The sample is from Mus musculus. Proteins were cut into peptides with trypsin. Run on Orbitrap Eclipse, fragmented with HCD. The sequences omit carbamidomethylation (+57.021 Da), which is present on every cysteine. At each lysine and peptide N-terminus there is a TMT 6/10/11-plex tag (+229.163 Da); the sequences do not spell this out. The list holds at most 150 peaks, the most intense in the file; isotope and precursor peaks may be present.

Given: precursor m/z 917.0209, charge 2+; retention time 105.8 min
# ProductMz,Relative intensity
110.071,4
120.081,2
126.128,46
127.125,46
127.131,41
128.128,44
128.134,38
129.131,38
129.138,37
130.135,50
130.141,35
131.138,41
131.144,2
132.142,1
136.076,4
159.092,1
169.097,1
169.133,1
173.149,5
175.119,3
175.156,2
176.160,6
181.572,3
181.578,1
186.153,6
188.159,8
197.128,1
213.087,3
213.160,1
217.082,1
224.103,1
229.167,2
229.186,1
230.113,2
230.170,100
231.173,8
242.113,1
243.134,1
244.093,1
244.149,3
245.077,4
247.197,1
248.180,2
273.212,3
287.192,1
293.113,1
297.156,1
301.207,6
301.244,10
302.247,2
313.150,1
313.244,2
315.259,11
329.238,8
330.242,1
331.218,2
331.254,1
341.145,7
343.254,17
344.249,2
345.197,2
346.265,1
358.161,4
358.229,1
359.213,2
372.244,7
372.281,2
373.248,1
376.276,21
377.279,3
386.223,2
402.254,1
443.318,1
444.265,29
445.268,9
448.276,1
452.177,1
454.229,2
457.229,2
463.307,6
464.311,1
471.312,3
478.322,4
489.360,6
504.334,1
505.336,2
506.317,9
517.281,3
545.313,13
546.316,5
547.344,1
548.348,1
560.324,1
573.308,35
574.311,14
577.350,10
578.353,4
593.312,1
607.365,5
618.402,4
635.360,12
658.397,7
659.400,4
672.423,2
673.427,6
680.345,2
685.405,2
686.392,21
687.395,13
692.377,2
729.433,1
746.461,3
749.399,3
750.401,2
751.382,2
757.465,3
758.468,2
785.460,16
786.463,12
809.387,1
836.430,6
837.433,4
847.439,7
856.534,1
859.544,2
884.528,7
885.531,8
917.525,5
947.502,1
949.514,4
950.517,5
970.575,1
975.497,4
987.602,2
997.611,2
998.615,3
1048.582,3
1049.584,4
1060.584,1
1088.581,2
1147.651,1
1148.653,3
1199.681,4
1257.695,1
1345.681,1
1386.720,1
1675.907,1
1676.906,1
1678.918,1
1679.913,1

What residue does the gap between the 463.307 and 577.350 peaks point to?
That is a gap of 114.043, so it matches asparagine (N) (residue mass 114.043).

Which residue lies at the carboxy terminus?
It is lysine (K).

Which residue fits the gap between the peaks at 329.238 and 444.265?
Subtraction gives 115.027, which matches the residue mass of aspartate (D) (115.027).

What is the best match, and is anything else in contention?
VDEIVVLSGDNSK
Confidence: high, 99%

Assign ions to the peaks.
376.276 (y1 +K); 463.307 (y2 +S); 577.350 (y3 +N); 692.377 (y4 +D); 749.399 (y5 +G); 836.430 (y6 +S); 949.514 (y7 +L); 1048.582 (y8 +V); 1147.651 (y9 +V); 329.238 (b1 +V); 444.265 (b2 +D); 573.308 (b3 +E); 686.392 (b4 +I); 785.460 (b5 +V); 884.528 (b6 +V); 997.611 (b7 +L); 560.324 (y3-NH3); 301.244 (a1); 545.313 (a3); 658.397 (a4); 757.465 (a5); 856.534 (a6); 358.161 (int(DEI)); 457.229 (int(DEIV)); 230.170 (intact tag); 126.128 (reporter ion); 127.125 (reporter ion); 127.131 (reporter ion); 128.128 (reporter ion); 128.134 (reporter ion); 129.131 (reporter ion); 129.138 (reporter ion); 130.135 (reporter ion); 130.141 (reporter ion); 131.138 (reporter ion); 131.144 (reporter ion); 132.142 (reporter ion M+1); 231.173 (intact tag M+1); 302.247 (a1 M+1); 330.242 (b1 M+1); 377.279 (y1 M+1); 445.268 (b2 M+1); 464.311 (y2 M+1); 546.316 (a3 M+1); 574.311 (b3 M+1); 578.353 (y3 M+1); 659.400 (a4 M+1); 687.395 (b4 M+1); 750.401 (y5 M+1); 758.468 (a5 M+1); 786.463 (b5 M+1); 837.433 (y6 M+1); 950.517 (y7 M+1)

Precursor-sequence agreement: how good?
Calculated m/z 917.0221 implies an error of -1.3 ppm.

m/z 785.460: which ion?
The ion observed at m/z 785.460 is b5. It represents the first 5 residues (VDEIV), charge 1+.

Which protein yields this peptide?
Flotillin-2 (Flot2, Q60634), residues 378 to 390.